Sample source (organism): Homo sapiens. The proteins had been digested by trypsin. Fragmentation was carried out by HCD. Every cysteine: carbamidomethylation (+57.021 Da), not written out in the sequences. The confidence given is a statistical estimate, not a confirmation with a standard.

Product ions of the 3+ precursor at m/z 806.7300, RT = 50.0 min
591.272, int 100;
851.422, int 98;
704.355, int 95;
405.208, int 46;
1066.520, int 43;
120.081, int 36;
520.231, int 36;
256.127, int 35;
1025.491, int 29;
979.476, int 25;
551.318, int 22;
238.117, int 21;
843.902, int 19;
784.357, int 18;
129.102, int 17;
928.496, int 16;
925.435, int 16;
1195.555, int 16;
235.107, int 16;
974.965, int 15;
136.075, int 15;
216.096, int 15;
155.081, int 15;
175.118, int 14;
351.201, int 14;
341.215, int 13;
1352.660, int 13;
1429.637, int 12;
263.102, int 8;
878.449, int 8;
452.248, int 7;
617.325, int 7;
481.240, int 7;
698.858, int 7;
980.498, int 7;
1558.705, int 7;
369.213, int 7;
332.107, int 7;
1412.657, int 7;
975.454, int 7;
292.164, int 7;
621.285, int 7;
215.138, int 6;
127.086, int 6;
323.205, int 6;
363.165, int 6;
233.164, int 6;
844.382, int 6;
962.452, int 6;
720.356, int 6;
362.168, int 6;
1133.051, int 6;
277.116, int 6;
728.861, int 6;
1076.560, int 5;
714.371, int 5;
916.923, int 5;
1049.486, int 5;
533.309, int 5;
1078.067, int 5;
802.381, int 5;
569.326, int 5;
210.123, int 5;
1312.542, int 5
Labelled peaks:
175.118: y1
405.208: y3
520.231: y4
591.272: y5
704.355: y6
851.422: y7
979.476: y8
1066.520: y9
1195.555: y10
1429.637: y12
1558.705: y13
843.902: y14^2+
925.435: y15^2+
974.965: y16^2+
1025.491: y17^2+
155.081: b2
256.127: b3
369.213: b4
569.326: b6
1076.560: b10
1352.660: b12
720.356: b13^2+
962.452: y8-NH3
481.240: y8-H2O^2+
1049.486: y9-NH3
916.923: y15-NH3^2+
238.117: b3-H2O
351.201: b4-H2O
452.248: b5-H2O
551.318: b6-H2O
714.371: b7-H2O
127.086: a2
341.215: a4
215.138: int(TL)
216.096: int(SQ)
235.107: int(SF)
277.116: int(FE)
292.164: int(YK)
363.165: int(SQF)
120.081: imm. F
136.075: imm. Y
Ranked matches:
- GPTLTVYKESFESQFLADTER | 99%
Mods: none; Intensity explained: 83%; Protein: Cullin-1 (CUL1, Q13616); Order not shown by the fragments: G1-P2, T19-E20